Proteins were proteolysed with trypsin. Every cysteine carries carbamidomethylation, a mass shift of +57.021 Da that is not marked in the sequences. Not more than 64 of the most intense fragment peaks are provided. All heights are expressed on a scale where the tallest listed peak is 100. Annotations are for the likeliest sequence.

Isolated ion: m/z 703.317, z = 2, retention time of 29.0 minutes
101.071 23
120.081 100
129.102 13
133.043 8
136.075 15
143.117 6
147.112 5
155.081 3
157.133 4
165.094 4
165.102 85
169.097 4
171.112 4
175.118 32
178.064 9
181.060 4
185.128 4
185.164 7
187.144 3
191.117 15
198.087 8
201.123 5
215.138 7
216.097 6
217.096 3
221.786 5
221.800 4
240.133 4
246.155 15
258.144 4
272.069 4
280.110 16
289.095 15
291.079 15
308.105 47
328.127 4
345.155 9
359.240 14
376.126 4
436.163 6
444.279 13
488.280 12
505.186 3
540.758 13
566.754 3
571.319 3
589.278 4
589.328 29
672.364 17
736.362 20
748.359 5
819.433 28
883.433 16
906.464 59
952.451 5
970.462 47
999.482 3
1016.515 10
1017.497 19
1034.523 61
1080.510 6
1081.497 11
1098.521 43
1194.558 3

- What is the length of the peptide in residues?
  A total of 11 residues.

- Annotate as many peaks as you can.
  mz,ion
175.118,y1
736.362,y6
883.433,y7
970.462,y8
1098.521,y9
308.105,b2
436.163,b3
952.451,y8-H2O
1080.510,y9-H2O
1081.497,y9-NH3
540.758,y9-H2O++
505.186,b4-H2O
280.110,a2
376.126,internal-CQS
101.071,imm Q
120.081,imm F
133.043,imm C(cam)

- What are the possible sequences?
  FCQSFMTELSR
Confidence in the match: high, 99%